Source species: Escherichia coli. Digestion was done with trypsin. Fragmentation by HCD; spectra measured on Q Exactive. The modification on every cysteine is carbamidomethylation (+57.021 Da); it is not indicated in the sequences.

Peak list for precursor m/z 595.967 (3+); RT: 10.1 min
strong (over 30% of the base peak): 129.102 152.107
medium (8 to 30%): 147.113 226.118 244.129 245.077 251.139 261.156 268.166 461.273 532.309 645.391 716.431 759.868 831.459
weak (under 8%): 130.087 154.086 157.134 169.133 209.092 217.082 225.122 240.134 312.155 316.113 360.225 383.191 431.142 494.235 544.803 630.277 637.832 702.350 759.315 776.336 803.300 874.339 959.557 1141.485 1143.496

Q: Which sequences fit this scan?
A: AK(+68.03)DEADEKDAIATVNK
ID confidence: 0.99
Next best: n/a

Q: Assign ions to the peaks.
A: {"y1": 147.113, "y2": 261.156, "y3": 360.225, "y4": 461.273, "y5": 532.309, "y6": 645.391, "y7": 716.431, "y8": 831.459, "y9": 959.557, "y10 2+": 544.803, "y12 2+": 637.832, "y13 2+": 702.350, "y14 2+": 759.868, "b2": 268.166, "b3": 383.191, "y1-H2O": 129.102, "y1-NH3": 130.087, "y2-NH3": 244.129, "b2-NH3": 251.139, "int(DE-CO)": 217.082, "int(DE)": 245.077, "int(K(+68.03)D)": 312.155, "int(DEA)": 316.113, "int(DEAD)": 431.142}

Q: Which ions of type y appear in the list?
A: y1, y2, y3, y4, y5, y6, y7, y8, y9, y10, y12, y13 and y14.